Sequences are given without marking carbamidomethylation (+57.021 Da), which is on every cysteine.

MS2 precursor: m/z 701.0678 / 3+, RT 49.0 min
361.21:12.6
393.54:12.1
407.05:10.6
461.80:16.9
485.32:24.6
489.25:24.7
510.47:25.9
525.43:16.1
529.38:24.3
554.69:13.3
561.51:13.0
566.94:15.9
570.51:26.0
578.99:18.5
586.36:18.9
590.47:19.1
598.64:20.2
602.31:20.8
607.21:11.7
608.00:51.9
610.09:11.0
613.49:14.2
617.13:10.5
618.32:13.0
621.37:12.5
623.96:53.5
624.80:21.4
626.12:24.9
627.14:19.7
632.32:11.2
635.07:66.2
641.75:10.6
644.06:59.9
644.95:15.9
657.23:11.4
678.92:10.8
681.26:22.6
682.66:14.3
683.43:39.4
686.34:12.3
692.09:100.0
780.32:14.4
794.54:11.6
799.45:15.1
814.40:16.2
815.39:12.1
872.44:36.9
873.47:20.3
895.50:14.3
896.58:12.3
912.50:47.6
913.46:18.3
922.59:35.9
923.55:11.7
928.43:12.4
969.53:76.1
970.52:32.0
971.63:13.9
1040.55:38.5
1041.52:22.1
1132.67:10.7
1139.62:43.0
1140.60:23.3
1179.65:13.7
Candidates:
* SRLQPVLQPLPSPGVGGKRD (99%)
Modifications: none; Mass error: +0.6 ppm; Bond coverage: 5 of 19; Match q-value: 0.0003; Cleavage: one end was not made by the enzyme; Order taken from the database: S1-L7, S12-D20
Assignments:
361.21:12.6 unknown
393.54:12.1 unknown
407.05:10.6 unknown
461.80:16.9 b8++
485.32:24.6 b4 or y10++
489.25:24.7 unknown
510.47:25.9 b9++
525.43:16.1 unknown
529.38:24.3 unknown
554.69:13.3 unknown
561.51:13.0 unknown
566.94:15.9 b10++
570.51:26.0 unknown
578.99:18.5 unknown
586.36:18.9 unknown
590.47:19.1 y12++
598.64:20.2 unknown
602.31:20.8 unknown
607.21:11.7 unknown
608.00:51.9 unknown
610.09:11.0 unknown
613.49:14.2 unknown
617.13:10.5 unknown
618.32:13.0 unknown
621.37:12.5 unknown
623.96:53.5 unknown
624.80:21.4 unknown
626.12:24.9 unknown
627.14:19.7 unknown
632.32:11.2 unknown
635.07:66.2 unknown
641.75:10.6 unknown
644.06:59.9 unknown
644.95:15.9 unknown
657.23:11.4 unknown
678.92:10.8 unknown
681.26:22.6 unknown
682.66:14.3 unknown
683.43:39.4 unknown
686.34:12.3 unknown
692.09:100.0 unknown
780.32:14.4 unknown
794.54:11.6 b7
799.45:15.1 unknown
814.40:16.2 unknown
815.39:12.1 unknown
872.44:36.9 y9
873.47:20.3 y9 isotope
895.50:14.3 unknown
896.58:12.3 unknown
912.50:47.6 unknown
913.46:18.3 unknown
922.59:35.9 b8
923.55:11.7 b8 isotope
928.43:12.4 unknown
969.53:76.1 y10
970.52:32.0 y10 isotope
971.63:13.9 unknown
1040.55:38.5 unknown
1041.52:22.1 unknown
1132.67:10.7 b10
1139.62:43.0 unknown
1140.60:23.3 unknown
1179.65:13.7 y12

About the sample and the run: Origin (species): Homo sapiens. Conditions of this sample: method: Orbitrap Fusion Lumos, chymotrypsin digest, CID. Cleavage enzyme: chymotrypsin. MS/MS fragmentation: CID. Expect fragment mass errors of up to 0.5 m/z.